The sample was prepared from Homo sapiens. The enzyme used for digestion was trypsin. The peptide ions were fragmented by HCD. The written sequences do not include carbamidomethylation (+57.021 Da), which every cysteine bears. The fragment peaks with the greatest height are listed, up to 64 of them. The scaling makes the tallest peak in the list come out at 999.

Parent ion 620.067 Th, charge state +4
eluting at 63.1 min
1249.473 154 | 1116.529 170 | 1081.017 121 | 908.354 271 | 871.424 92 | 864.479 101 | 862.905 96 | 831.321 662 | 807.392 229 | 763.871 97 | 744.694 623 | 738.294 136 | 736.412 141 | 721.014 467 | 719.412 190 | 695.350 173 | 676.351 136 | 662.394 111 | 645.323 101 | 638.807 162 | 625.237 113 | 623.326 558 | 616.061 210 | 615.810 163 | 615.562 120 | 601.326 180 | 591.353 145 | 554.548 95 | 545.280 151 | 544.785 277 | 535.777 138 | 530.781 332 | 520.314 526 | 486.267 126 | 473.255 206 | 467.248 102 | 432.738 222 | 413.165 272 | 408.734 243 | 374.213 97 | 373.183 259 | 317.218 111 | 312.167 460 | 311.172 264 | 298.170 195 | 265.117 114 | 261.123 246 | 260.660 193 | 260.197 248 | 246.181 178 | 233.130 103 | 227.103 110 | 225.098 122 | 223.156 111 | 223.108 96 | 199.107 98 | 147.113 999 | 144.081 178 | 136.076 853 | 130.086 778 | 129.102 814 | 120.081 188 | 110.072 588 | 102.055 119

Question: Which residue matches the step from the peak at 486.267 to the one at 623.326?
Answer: Between the peaks lies a gap of 137.059, matching histidine (H), for which the residue mass is 137.059.

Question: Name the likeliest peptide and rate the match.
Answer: TRDLHIQSHISEN[+0.9840]RDEVEAVK (confident)

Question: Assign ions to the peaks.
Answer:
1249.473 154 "none" | 1116.529 170 "b19++" | 1081.017 121 "b18++" | 908.354 271 "none" | 871.424 92 "y15++" | 864.479 101 "none" | 862.905 96 "y15-NH3++" | 831.321 662 "none" | 807.392 229 "y14++" | 763.871 97 "y13++" | 744.694 623 "b19+++" | 738.294 136 "none" | 736.412 141 "b6" | 721.014 467 "b18+++" | 719.412 190 "none" | 695.350 173 "y12++" | 676.351 136 "none" | 662.394 111 "none" | 645.323 101 "none" | 638.807 162 "y11++" | 625.237 113 "none" | 623.326 558 "b5" | 616.061 210 "prec-NH3++++ isotope" | 615.810 163 "prec-NH3++++" | 615.562 120 "prec-H2O++++" | 601.326 180 "b10++" | 591.353 145 "none" | 554.548 95 "none" | 545.280 151 "none" | 544.785 277 "b9++" | 535.777 138 "b9-H2O++" | 530.781 332 "none" | 520.314 526 "none" | 486.267 126 "b4" | 473.255 206 "y8++" | 467.248 102 "b8-H2O++" | 432.738 222 "b7++" | 413.165 272 "none" | 408.734 243 "none" | 374.213 97 "none" | 373.183 259 "b3" | 317.218 111 "y3" | 312.167 460 "b5++" | 311.172 264 "none" | 298.170 195 "none" | 265.117 114 "none" | 261.123 246 "none" | 260.660 193 "none" | 260.197 248 "none" | 246.181 178 "y2" | 233.130 103 "none" | 227.103 110 "none" | 225.098 122 "int(SH)" | 223.156 111 "none" | 223.108 96 "none" | 199.107 98 "none" | 147.113 999 "y1" | 144.081 178 "none" | 136.076 853 "none" | 130.086 778 "y1-NH3" | 129.102 814 "y1-H2O" | 120.081 188 "none" | 110.072 588 "imm H" | 102.055 119 "imm E"